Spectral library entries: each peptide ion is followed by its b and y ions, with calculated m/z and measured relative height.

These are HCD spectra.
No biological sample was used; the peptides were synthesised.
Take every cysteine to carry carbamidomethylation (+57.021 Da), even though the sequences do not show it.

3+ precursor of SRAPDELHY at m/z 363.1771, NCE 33
182.081	10	y1+
244.140	63	b2+
315.178	100	b3+
319.140	76	y2+
432.224	10	y3+
527.257	26	b5+
561.267	4	y4+
656.300	4	b6+
676.294	8	y5+

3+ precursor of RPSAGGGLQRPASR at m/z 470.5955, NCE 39
175.119	31	y1+
215.624	11	y4++
262.151	3	y2+
263.640	3	b6++
333.188	6	y3+
412.230	8	b4+
430.241	82	y4+
469.252	3	b5+
471.267	60	y9++
490.773	14	b10++
499.778	9	y10++
526.273	10	b6+
535.297	13	y11++
574.818	5	b12++
578.813	31	y12++
583.295	54	b7+
618.334	18	b13++
627.339	100	y13++
696.379	20	b8+
824.437	11	b9+

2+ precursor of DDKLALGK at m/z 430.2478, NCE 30
147.113	80	y1+
204.134	100	y2+
231.061	8	b2+
315.221	35	y6++
317.218	36	y3+
359.156	9	b3+
372.734	76	y7++
388.255	67	y4+
472.240	24	b4+
501.340	87	y5+
543.277	24	b5+
629.434	32	y6+
656.361	12	b6+
713.383	6	b7+
744.461	6	y7+

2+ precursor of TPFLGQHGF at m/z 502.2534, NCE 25
166.086	100	y1+
199.108	11	b2+
346.176	8	b3+
391.203	7	b7++
403.203	7	y7++
419.714	11	b8++
451.730	37	y8++
459.260	7	b4+
545.247	27	y5+
658.331	17	y6+
805.399	25	y7+
838.421	26	b8+

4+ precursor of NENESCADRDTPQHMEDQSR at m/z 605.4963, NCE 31
175.119	32	y1+
244.093	74	b2+
358.136	13	b3+
390.210	25	y3+
451.693	40	y7++
505.237	21	y4+
562.581	29	y14+++
564.249	48	y9++
614.772	40	y10++
615.925	30	y15+++
634.279	44	y5+
644.936	86	y16+++
687.950	41	y17+++
725.964	100	y18+++
750.336	17	y12++
765.320	79	y6+
768.978	13	y19+++
807.850	13	y13++
843.368	14	y14++
902.378	46	y7+
966.900	37	y16++

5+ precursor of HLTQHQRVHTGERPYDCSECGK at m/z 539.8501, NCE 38
147.113	47	y1+
204.134	73	y2+
251.150	33	b2+
334.186	10	b8+++
352.198	33	b3+
364.165	100	y3+
451.241	22	b7++
480.257	18	b4+
493.208	26	y4+
569.305	9	b9++
580.240	38	y5+
617.315	13	b5+
652.658	47	b16+++
693.643	23	y17+++
706.001	12	b17+++
729.293	55	y12++
739.329	39	y18+++
740.270	24	y6+
779.817	26	y13++
1115.413	12	y9+

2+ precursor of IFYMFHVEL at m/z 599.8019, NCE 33
132.102	26	y1+
261.160	92	b2+
424.223	11	b3+
497.272	83	y4+
644.340	33	y5+
775.381	39	y6+
938.444	100	y7+
938.459	100	b7+
1085.512	42	y8+

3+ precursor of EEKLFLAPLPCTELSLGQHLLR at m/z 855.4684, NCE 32
175.119	26	y1+
259.092	9	b2+
288.203	18	y2+
387.187	10	b3+
401.287	10	y3+
462.275	9	y8++
500.271	28	b4+
538.346	10	y4+
647.340	11	b5+
723.426	49	y6+
762.404	100	y13++
831.461	13	b7+
836.510	18	y7+
867.472	24	y15++
902.991	28	y16++
923.542	52	y8+
1036.626	19	y9+
1041.598	15	b9+
1165.669	14	y10+
1266.716	15	y11+
1523.800	44	y13+

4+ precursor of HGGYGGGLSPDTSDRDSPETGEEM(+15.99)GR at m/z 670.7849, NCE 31
175.119	12	y1+
195.088	7	b2+
232.140	5	y2+
293.622	4	b7++
350.164	7	b8++
379.176	6	y3+
393.680	30	b9++
398.169	9	y7++
415.172	5	b4+
472.194	7	b5+
508.218	11	y4+
511.216	18	y9++
529.215	12	b6+
586.237	100	b7+
632.262	60	y17+++
637.261	9	y5+
661.273	8	y18+++
690.296	9	y12++
694.282	26	y6+
699.321	77	b8+
786.353	54	b9+
791.326	17	y14++
795.330	23	y7+
810.343	14	y23+++
830.353	6	b17++
841.850	33	y15++
899.363	32	y16++
943.401	13	b19++
947.890	94	y17++
991.406	16	y18++